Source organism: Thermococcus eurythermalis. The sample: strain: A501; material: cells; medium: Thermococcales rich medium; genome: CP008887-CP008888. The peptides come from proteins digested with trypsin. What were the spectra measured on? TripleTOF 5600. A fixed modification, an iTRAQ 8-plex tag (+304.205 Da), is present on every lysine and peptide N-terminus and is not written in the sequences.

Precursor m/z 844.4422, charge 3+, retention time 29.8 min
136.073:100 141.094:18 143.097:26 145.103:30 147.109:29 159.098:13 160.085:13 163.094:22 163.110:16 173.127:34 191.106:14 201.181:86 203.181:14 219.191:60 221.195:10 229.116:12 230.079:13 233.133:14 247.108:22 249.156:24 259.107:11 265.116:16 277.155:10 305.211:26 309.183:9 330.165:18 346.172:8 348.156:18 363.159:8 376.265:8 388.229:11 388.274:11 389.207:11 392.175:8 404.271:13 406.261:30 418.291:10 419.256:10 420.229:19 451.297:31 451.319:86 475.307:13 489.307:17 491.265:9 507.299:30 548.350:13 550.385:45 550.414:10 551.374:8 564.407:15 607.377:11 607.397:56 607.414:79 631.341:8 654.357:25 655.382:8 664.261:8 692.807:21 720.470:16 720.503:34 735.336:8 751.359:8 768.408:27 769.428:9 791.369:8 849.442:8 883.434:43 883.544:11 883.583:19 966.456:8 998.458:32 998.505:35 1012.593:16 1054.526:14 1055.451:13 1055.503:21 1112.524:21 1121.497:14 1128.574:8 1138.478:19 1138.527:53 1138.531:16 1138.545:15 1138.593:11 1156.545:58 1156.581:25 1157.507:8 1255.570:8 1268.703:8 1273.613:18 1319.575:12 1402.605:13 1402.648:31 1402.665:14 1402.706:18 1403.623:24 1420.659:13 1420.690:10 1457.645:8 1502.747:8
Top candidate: TTFNDDGTYTVEYIGVK (near certain)
Modified residues: only the fixed ones
Formula: C100[13C]14H175N25[15N]2O37
Precursor mass error: -0.2 ppm
Backbone bonds with an ion: 14 of 16
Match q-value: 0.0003
Protein: ABC transporter permease (TEU_01880, A0A097QRT0)
Position in protein: 256-272
Protein's organism: Thermococcus eurythermalis
Residues whose order the peaks leave open: F3-N4, Y9-T10
Fragment assignments:
| m/z | ion |
|---|---|
| 136.073 | imm(Y) |
| 305.211 | intact tag |
| 330.165 | int. TVE |
| 406.261 | b1 |
| 451.319 | y1 |
| 489.307 | b2-18 |
| 507.299 | b2 |
| 550.385 | y2 |
| 607.414 | y3 |
| 720.503 | y4 |
| 768.408 | b4 |
| 883.434 | b5 |
| 883.544 | y5 |
| 998.458 | b6 |
| 1012.593 | y6 |
| 1054.526 | y16-18(2+) |
| 1055.503 | b7 |
| 1138.531 | b8-18 |
| 1156.545 | b8 |
| 1402.648 | b10-18 |
| 1403.623 | b10-17 |
| 1420.659 | b10 |